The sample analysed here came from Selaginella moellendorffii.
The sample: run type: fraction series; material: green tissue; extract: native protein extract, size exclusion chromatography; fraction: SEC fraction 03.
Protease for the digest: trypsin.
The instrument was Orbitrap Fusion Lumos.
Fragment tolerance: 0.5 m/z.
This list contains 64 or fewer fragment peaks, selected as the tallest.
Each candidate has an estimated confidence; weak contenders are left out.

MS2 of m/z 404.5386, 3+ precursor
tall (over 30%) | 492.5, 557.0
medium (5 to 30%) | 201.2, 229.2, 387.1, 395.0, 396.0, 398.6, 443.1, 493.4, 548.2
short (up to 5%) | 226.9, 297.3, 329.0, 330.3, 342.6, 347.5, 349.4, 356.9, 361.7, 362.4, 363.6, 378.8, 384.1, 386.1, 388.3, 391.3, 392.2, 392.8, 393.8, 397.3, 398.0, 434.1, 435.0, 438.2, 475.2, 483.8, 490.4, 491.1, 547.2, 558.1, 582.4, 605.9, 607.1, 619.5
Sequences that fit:
1) VEVQHEVSER, probability 99%
Modifications: none
Formula: C50H82N16O19
Calculated mass: 1210.5942 Da
Precursor mass error: -0.2 ppm
Matched intensity: 64%
Bonds covered: 6 of 9
Precursor neutral mass: 1210.594 Da
Stretches of unproven order: V3-Q4, S8-R10
Ion assignments: a2+ (201.2), b2+ (229.2), b6++ (361.7), y6++ (378.8), y3+ (391.3), y4+ (490.4), y8++ (492.5), y9-H2O++ or y9-NH3++ (548.2), y9++ (557.0), y5+ (619.5)